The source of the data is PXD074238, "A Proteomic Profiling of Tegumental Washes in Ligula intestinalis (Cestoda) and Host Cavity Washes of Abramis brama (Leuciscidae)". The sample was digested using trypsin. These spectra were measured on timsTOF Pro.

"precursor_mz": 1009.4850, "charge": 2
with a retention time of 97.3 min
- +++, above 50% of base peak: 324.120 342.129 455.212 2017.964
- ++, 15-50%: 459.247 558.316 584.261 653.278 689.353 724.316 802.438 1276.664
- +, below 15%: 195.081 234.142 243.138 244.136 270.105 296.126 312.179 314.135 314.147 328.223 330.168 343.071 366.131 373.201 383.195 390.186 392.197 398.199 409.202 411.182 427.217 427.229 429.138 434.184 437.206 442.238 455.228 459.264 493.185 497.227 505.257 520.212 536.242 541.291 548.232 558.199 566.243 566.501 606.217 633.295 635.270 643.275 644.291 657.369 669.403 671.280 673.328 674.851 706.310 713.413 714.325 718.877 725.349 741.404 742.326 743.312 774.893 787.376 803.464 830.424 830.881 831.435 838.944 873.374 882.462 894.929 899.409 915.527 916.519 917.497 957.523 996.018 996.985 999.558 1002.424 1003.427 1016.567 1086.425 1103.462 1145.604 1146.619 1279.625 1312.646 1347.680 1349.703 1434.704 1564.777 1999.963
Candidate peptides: {"[Formyl]-PSELETAMESLIMVFHR": "90%"}
Share of listed intensity explained: 59% | Backbone bonds with an ion: 9 of 16 | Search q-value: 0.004 | Neutral mass: 2016.955 Da | Order not fixed by the main ion series: P1-E3, T6-S10, H16-R17
Annotation:
312.179: y2 +HR
459.247: y3 +F
558.316: y4 +V
689.353: y5 +M
802.438: y6 +I
915.527: y7 +L
1434.704: y12
838.944: y14(2+) +LE
342.129: b3 +[Formyl]-PSE
455.212: b4 +L
584.261: b5 +E
1103.462: b10
541.291: y4-NH3
830.424: y14-NH3(2+)
894.929: y15-NH3(2+)
324.120: b3-H2O
437.206: b4-H2O
566.243: b5-H2O
314.135: a3
427.217: a4
2017.964: prec
330.168: internal-SEL